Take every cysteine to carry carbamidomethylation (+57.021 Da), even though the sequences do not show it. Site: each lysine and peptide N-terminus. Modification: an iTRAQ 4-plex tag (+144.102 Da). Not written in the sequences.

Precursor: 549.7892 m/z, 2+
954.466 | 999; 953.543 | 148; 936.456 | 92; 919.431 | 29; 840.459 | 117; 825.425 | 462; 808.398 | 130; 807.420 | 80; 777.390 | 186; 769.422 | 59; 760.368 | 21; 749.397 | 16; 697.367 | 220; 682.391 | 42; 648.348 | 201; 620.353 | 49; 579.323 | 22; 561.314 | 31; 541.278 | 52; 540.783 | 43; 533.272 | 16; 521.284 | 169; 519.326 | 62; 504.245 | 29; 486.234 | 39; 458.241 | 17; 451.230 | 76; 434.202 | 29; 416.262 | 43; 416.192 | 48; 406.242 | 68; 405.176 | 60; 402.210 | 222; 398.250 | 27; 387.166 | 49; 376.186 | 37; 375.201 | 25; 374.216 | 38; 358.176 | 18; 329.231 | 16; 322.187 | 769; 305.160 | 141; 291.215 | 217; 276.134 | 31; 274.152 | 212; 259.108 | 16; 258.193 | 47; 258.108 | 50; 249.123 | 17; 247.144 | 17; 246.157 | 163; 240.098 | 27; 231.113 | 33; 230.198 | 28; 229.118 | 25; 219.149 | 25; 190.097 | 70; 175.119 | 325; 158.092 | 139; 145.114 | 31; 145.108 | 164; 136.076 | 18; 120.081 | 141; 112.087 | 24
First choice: EQFVEFR
Estimated confidence: almost certain
Not ruled out: none close
PTMs: only the fixed ones
Monoisotopic mass: 1097.5627 Da
Share of listed intensity explained: 63%
Bonds covered: 5 of 6
Source protein: Calumenin (Calu, O35887)
Protein positions: 235-241
Residues whose order the peaks leave open: F3-V4
Peak identities: imm(R-NH3) 112.087 | imm(F) 120.081 | intact tag 145.108 | y1-NH3 158.092 | y1 175.119 | int. FV-CO 219.149 | int. VE 229.118 | a1 246.157 | int. FV 247.144 | b1 274.152 | int. QF 276.134 | y2-NH3 305.160 | y2 322.187 | int. FVE-H2O 358.176 | a2 374.216 | int. QFV 375.201 | int. FVE 376.186 | b2 402.210 | y3-NH3 434.202 | y3 451.230 | int. QFVE 504.245 | a3 521.284 | y4-NH3 533.272 | precursor-H2O++ 540.783 | precursor-NH3++ 541.278 | a4 620.353 | b4 648.348 | y5 697.367 | a5 749.397 | b5-NH3 760.368 | b5 777.390 | y6-H2O 807.420 | y6-NH3 808.398 | y6 825.425

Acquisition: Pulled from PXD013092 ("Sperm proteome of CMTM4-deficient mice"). Sample from Mus musculus. The sample: material: sperm; itraq mix: Cmtm4 knockout and wild type. Digestion was done with trypsin. The mass spectrometer used for acquisition was Q Exactive.